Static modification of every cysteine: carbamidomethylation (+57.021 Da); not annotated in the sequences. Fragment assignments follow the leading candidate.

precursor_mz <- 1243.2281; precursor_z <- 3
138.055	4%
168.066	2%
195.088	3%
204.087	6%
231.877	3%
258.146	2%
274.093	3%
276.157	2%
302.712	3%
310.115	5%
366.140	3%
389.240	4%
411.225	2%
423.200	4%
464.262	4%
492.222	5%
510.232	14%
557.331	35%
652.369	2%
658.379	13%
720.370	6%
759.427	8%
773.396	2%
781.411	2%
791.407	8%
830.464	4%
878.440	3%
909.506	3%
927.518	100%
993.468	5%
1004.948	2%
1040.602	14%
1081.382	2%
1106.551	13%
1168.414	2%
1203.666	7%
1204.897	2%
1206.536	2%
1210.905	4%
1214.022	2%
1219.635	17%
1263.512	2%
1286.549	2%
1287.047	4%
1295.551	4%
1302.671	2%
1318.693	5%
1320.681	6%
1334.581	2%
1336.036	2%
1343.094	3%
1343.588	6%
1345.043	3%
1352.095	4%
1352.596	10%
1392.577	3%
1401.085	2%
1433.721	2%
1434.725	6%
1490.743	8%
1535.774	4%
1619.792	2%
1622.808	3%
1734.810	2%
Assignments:
mz,ion
276.157,y2 +EK
389.240,y3 +L
557.331,y5 +PA
658.379,y6 +T
759.427,y7 +T
830.464,y8 +A
927.518,y9 +P
464.262,y9++
1040.602,y10 +L
1203.666,y11 +Y
1318.693,y12 +D
1433.721,y13 +D
1490.743,y14 +G
1619.792,y15 +E
1734.810,y16 +D
195.088,b2 +GH
310.115,b3 +D
423.200,b4 +L
510.232,b5 +S
720.370,b7 +PL
791.407,b8 +A
878.440,b9 +S
993.468,b10 +D
1106.551,b11 +I
1219.635,b12 +L
1320.681,b13 +T
1434.725,b14 +N
1535.774,b15 +T
1622.808,b16 +S
1401.085,b26++
258.146,y2-H2O
909.506,y9-H2O
492.222,b5-H2O
773.396,b8-H2O
1302.671,b13-H2O
1214.022,b24-H3PO4++
1295.551,b25-H3PO4++
1336.036,b25-NH3++
1352.095,b26-H3PO4++
1392.577,b26-NH3++
411.225,internal PALE
1352.596,b26-H3PO4++ iso1
Call: GHDLSPLASDILTNTSGS(ph)M(ox)DEGDDYLPATTPALEK (80%) or GHDLSPLASDILTNTS(ph)GSM(ox)DEGDDYLPATTPALEK (15%)

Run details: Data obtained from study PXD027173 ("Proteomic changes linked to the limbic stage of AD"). The analysed material came from Homo sapiens. Sample conditions: material: brain tissue, perirhinal cortex; clinical group: Alzheimer's disease (Braak stage III-IV); extract: Fe(III)-IMAC phosphopeptide enrichment. Protease: trypsin. Fragmentation was carried out by HCD, with Q Exactive HF as the instrument.